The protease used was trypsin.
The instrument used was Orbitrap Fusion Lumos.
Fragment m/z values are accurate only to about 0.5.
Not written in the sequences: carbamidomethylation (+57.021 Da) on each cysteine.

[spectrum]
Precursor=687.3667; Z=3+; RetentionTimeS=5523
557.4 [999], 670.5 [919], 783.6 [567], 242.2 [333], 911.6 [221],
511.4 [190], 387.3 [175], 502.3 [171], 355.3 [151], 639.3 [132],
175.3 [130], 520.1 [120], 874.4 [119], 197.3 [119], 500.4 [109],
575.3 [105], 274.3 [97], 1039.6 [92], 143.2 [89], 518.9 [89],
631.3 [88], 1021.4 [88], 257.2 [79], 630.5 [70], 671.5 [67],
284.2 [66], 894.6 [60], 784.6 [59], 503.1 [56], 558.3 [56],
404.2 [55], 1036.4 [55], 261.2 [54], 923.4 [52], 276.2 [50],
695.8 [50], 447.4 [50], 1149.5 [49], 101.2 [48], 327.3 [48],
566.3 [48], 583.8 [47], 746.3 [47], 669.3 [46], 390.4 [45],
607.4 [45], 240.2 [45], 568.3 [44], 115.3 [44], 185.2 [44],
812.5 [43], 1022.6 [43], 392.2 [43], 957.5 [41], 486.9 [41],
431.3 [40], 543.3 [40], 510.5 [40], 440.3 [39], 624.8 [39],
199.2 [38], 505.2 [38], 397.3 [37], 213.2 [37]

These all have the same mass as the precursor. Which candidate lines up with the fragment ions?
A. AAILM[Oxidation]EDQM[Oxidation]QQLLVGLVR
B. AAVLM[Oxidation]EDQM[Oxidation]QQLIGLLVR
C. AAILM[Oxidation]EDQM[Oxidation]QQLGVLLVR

(B)

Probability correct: 0.99
Ions assigned: 143.2 b2; 175.3 y1; 242.2 b3; 257.2 y2-NH3; 274.3 y2; 355.3 b4; 387.3 y3; 500.4 y4; 502.3 b5; 503.1 b5 isotope; 511.4 b9++; 557.4 y5; 558.3 y5 isotope; 566.3 b10-H2O++; 575.3 b10++; 630.5 b11-H2O++; 631.3 b6; 639.3 b11++; 670.5 y6; 671.5 y6 isotope; 695.8 b12++; 746.3 b7; 783.6 y7; 784.6 y7 isotope; 874.4 b8; 894.6 y8-NH3; 911.6 y8; 1021.4 b9; 1022.6 b9 isotope; 1039.6 y9; 1149.5 b10